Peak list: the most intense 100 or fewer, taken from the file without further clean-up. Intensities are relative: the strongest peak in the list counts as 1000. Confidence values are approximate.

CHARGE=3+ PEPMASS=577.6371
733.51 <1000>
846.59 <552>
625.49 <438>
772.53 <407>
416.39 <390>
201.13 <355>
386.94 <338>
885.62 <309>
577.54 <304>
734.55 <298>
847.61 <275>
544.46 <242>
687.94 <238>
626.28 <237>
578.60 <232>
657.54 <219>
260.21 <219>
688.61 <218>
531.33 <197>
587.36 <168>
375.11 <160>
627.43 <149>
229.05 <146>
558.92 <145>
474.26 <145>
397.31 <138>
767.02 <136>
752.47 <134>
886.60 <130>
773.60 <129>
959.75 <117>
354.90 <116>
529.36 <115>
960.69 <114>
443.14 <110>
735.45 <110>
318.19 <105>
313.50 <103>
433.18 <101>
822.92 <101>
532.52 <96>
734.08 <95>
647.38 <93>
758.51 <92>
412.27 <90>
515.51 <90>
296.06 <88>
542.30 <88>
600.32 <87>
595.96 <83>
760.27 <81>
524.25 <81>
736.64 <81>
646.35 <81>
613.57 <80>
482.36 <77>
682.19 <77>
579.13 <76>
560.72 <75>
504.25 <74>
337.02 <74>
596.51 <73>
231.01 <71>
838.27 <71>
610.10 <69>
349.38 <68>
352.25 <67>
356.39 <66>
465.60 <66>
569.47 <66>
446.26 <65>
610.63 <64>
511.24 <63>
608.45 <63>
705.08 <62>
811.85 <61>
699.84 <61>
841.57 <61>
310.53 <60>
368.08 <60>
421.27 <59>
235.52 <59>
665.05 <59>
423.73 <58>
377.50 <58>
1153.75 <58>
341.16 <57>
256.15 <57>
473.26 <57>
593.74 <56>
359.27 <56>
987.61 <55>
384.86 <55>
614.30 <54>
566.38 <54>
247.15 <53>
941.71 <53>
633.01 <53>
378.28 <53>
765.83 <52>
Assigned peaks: {"260.21": "y2", "416.39": "y4", "531.33": "y5", "646.35": "y6", "733.51": "y7", "846.59": "y8", "959.75": "y9", "687.94": "y13^2", "625.49": "b6", "313.50": "b6^2", "772.53": "b7", "386.94": "b7^2", "885.62": "b8", "608.45": "b6-17", "201.13": "a2", "773.60": "b7 isotope", "847.61": "y8 isotope", "886.60": "b8 isotope"}
Proposed peptide: DLKPGNM[Oxidation]LISDDGVLK
Probability: 0.99
Modified residues: oxidation on M7
Chemical formula: C74H127N19O26S
Mass error: -1.5 ppm
Bond coverage: 9 of 15
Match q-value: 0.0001
Taxon: Arabidopsis thaliana
Measured neutral mass: 1729.889 Da
Residues the ladder does not order: D1-K3, P4-N6, G13-V14, L15-K16

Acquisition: The sample was obtained from Arabidopsis thaliana. Sample details: genotype: DCS4 overexpression (Flag tag); treatment: immunoprecipitation bait DCS4 (Flag tag). The peptides result from digestion with trypsin. Mass spectrometer: Orbitrap Fusion. Fragmentation method: HCD. The fragment scans are low resolution (about ±0.5 m/z).